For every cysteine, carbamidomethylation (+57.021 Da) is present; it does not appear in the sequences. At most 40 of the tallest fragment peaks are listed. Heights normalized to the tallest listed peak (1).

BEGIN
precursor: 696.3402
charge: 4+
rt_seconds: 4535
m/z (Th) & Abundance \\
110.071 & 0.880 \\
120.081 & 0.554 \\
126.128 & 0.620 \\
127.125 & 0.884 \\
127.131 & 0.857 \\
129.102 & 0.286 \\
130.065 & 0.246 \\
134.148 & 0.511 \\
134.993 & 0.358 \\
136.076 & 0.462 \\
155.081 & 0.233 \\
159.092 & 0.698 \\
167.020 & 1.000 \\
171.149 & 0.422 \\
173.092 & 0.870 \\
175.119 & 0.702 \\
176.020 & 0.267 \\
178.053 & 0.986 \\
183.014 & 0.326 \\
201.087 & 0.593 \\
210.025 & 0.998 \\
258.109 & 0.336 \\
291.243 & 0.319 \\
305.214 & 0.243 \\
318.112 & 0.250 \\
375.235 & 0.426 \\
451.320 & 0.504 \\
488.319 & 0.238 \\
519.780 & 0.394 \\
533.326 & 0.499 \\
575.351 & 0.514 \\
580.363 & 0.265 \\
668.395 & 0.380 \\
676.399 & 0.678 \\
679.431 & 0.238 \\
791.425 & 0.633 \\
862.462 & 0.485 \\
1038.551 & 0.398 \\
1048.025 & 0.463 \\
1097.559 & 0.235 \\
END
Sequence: AEMDAAVESCKRAFPAWADTSILSR
Assignment confidence: 0.90
Not ruled out: none found
PTMs: only the fixed ones | Molecular formula: C119H188N34O39S2 | Mass error: +3.7 ppm | Explained intensity: 38% | Protein: Methylmalonate-semialdehyde/malonate-semialdehyde dehydrogenase [acylating], mitochondrial (Aldh6a1, Q9EQ20) | Location: 77-101 | Observed mass: 2781.332 Da | Order not fixed by the main ion series: A1-E2, M3-A6, E8-W17, L23-S24
Peak identities: 175.119 = y1, 375.235 = y3, 488.319 = y4, 575.351 = y5, 676.399 = y6, 791.425 = y7, 862.462 = y8, 1048.025 = y18^2, 1097.559 = y19^2, 201.087 = b2, 173.092 = a2, 258.109 = int(DAA), 318.112 = int(MDA), 120.081 = imm F, 159.092 = imm W

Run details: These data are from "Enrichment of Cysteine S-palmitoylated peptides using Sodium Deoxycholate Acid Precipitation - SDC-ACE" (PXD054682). Species listed for the study: Acyrthosiphon pisum and Mus musculus. Sample details: material: tissue membrane protein fraction (pooled TMT mix of six tissues); tmt channels: kidney, heart, brain, liver, brown adipose tissue, white adipose tissue (2 replicates each), tissue mixture; extract: SDC-ACE enriched de-palmitoylated peptides; method: TMTpro labelling, high pH RP fractionation, Orbitrap Exploris 480, HCD; fraction: high pH fraction 01. Digest: trypsin. MS/MS fragmentation: HCD.